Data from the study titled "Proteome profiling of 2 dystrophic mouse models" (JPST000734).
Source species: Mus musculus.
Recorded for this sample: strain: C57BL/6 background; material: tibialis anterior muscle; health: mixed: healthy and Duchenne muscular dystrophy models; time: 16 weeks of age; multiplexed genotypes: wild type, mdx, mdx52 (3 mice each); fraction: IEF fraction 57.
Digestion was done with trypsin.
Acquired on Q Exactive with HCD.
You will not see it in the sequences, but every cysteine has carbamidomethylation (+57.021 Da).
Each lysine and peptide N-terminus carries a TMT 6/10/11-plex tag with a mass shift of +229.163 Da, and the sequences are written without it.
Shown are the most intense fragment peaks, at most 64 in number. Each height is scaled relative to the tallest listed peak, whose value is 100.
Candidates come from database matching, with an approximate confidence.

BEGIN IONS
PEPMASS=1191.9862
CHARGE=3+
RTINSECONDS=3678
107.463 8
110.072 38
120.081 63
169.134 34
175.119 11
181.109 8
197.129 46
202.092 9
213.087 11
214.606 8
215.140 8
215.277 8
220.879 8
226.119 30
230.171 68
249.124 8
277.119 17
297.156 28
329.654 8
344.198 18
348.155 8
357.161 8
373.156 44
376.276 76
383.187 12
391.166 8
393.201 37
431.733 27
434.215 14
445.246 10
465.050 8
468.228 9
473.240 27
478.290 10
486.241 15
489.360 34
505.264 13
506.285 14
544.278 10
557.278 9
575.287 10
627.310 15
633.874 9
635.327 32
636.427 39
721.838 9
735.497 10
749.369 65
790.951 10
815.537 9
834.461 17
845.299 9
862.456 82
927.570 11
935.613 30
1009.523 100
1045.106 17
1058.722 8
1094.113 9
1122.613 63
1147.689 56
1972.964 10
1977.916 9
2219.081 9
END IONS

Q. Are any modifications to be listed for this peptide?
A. Yes. The peptide carries the following: dioxidation on M1.

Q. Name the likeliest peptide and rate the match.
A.
1. M[+31.9898]LENIFLPVFEATINPQAHPDLSVFLK | highly likely

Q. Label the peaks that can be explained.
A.
- immonium H, 110.07
- immonium F, 120.08
- int(PV-CO), 169.13
- int(PV), 197.13
- int(PD), 213.09
- int(TI), 215.14
- int(PQ), 226.12
- intact tag, 230.17
- int(FE-CO), 249.12
- int(FE), 277.12
- int(PQA), 297.16
- int(PVF), 344.20
- int(FEA), 348.16
- y1, 376.28
- b1, 393.20
- int(PQAH), 434.22
- int(PVFE), 473.24
- a2, 478.29
- y2, 489.36
- b2, 506.29
- int(PVFEA), 544.28
- y9-H2O++, 633.87
- b3, 635.33
- y3, 636.43
- y4, 735.50
- b4, 749.37
- y12++, 790.95
- a5, 834.46
- b5, 862.46
- y6, 935.61
- b6, 1009.52
- b7, 1122.61
- y8, 1147.69